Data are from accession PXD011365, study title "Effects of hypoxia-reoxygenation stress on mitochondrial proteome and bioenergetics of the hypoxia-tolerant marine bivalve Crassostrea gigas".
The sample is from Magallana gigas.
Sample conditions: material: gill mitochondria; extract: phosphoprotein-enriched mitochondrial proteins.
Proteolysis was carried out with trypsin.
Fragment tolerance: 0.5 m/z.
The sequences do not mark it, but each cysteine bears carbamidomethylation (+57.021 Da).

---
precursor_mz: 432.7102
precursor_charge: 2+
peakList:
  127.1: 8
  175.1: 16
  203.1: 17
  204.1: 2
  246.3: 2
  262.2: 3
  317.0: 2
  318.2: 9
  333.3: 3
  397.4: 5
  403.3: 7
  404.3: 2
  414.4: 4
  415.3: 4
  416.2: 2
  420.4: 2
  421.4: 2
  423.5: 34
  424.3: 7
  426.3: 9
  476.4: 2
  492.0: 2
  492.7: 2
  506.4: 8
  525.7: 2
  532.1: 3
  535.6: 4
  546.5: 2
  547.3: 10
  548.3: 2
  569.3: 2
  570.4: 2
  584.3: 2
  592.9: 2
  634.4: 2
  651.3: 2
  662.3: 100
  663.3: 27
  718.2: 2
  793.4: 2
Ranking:
#1 AMDITADK 99%
Chemical formula: C35H61N9O14S; Mass error: -0.0 ppm; Bond coverage: 6 of 7; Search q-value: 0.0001; Observed mass: 863.406 Da
Ion assignments:
mz,ion
175.1,a2
203.1,b2
262.2,y2
318.2,b3
333.3,y3
397.4,y7++
403.3,a4
423.5,prec-H2O++
532.1,b5
547.3,y5
548.3,y5 M+1
662.3,y6
663.3,y6 M+1
718.2,b7
793.4,y7